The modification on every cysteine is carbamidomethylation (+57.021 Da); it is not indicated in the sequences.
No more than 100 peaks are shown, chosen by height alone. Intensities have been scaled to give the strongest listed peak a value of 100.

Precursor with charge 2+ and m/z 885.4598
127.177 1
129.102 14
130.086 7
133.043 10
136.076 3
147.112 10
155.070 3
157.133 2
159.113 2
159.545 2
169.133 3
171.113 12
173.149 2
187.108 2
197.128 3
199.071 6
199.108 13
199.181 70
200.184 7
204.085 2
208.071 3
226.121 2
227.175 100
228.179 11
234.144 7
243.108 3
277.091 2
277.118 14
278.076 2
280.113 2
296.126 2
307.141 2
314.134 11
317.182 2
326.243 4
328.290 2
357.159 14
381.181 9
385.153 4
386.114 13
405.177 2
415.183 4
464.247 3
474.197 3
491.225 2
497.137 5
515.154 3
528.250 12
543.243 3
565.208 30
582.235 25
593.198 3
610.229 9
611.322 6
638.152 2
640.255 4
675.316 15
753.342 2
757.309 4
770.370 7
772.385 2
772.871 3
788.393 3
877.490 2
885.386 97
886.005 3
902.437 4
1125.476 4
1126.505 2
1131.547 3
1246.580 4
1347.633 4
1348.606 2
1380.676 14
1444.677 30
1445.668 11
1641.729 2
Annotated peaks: 147.112 y1 +K, 234.144 y2 +S, 381.181 y3 +M(+15.99), 528.250 y4 +F, 675.316 y5 +F, 788.393 y6 +I, 902.437 y7 +N, 1131.547 y9 +TQ, 1246.580 y10 +D, 1347.633 y11 +T, 1444.677 y12 +P, 772.385 y13^2 +V, 227.175 b2 +II, 326.243 b3 +V, 129.102 y1-H2O, 130.086 y1-NH3, 317.182 y3-CH4SO, 464.247 y4-CH4SO, 611.322 y5-CH4SO, 1380.676 y12-CH4SO, 199.181 a2, 169.133 int(VP-CO), 171.113 int(PT-CO), 197.128 int(VP), 199.108 int(PT), 243.108 int(QN), 296.126 int(PTD-H2O), 314.134 int(PTD), 415.183 int(PTDT), 543.243 int(PTDTQ), 200.184 a2 M+1, 228.179 b2 M+1, 1445.668 y12 M+1
Likeliest peptide: IIVPTDTQNIFFM(+15.99)SK [confident]
Modifications: oxidation on M13; Monoisotopic mass: 1768.9070 Da; Explained intensity: 56%; Protein match: Alpha-1-antichymotrypsin (SERPINA3, P01011); Position in protein: 402-416; Organism: Homo sapiens

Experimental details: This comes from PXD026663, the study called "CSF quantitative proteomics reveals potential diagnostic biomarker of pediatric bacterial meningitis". The sample derives from Homo sapiens. Recorded for this sample: material: cerebrospinal fluid. The proteins had been digested by trypsin. The instrument used was Q Exactive. Peaks come from MaxQuant's processed lists, in which most multiply charged fragments are given as 1+.